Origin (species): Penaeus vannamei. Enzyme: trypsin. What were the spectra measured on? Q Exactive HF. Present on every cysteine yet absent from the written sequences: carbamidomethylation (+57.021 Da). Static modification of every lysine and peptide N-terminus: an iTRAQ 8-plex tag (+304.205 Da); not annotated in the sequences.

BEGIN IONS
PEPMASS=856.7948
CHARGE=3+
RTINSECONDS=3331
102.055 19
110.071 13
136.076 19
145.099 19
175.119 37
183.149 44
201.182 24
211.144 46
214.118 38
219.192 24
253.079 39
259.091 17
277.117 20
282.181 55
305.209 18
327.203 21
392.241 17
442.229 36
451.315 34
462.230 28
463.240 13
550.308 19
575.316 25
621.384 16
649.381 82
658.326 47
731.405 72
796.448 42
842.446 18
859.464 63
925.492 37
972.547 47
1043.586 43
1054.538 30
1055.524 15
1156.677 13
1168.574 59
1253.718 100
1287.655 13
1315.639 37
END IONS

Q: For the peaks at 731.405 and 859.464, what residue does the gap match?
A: The gap amounts to 128.059; the matching residue is glutamine (Q) at residue mass 128.059.

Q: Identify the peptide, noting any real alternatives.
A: STGVFEENFPLAIQGVISAER
Probability: 99%

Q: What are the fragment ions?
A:
102.055  imm(E)
175.119  y1
183.149  int PL-CO
211.144  int PL
259.091  int EE
277.117  int FE
282.181  int PLA
392.241  b1
462.230  y4
550.308  b3
575.316  y5
621.384  a4
649.381  b4
731.405  y7
796.448  b5
842.446  y8-NH3
859.464  y8
925.492  b6
972.547  y9
1043.586  y10
1054.538  b7
1156.677  y11
1168.574  b8
1253.718  y12
1287.655  a9
1315.639  b9

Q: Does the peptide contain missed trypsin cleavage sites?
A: Zero.